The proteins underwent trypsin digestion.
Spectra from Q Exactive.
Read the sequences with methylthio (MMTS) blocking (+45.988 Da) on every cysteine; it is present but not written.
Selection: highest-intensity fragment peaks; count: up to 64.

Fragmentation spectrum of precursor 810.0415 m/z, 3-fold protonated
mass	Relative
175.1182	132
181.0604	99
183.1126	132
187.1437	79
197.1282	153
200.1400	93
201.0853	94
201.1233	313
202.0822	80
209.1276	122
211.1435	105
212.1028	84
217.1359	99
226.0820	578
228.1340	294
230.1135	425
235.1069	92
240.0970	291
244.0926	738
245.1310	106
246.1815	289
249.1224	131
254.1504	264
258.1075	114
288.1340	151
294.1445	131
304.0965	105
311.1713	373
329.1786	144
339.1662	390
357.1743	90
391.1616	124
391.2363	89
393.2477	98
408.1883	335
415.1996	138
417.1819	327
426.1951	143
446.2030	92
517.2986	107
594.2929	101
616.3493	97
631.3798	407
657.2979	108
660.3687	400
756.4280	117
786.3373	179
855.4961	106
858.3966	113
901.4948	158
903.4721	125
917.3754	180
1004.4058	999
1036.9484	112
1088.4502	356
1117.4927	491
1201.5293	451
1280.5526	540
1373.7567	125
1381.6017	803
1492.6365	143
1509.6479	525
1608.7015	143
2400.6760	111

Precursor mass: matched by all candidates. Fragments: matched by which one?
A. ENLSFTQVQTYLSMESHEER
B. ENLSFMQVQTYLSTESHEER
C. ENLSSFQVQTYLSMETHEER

Chosen: A (ENLSFTQVQTYLSMESHEER).

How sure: 0.99
Marked peaks: {"175.1182": "y1", "657.2979": "y5", "786.3373": "y6", "917.3754": "y7", "1004.4058": "y8", "1117.4927": "y9", "1280.5526": "y10", "1381.6017": "y11", "1509.6479": "y12", "244.0926": "b2", "357.1743": "b3", "1492.6365": "y12-NH3", "226.0820": "b2-H2O", "339.1662": "b3-H2O", "426.1951": "b4-H2O", "329.1786": "a3", "183.1126": "LS-H2O internal", "200.1400": "NL-CO internal", "201.1233": "LS internal", "212.1028": "TQ-H2O internal", "228.1340": "NL internal", "230.1135": "TQ internal", "235.1069": "SF internal", "249.1224": "FT internal"}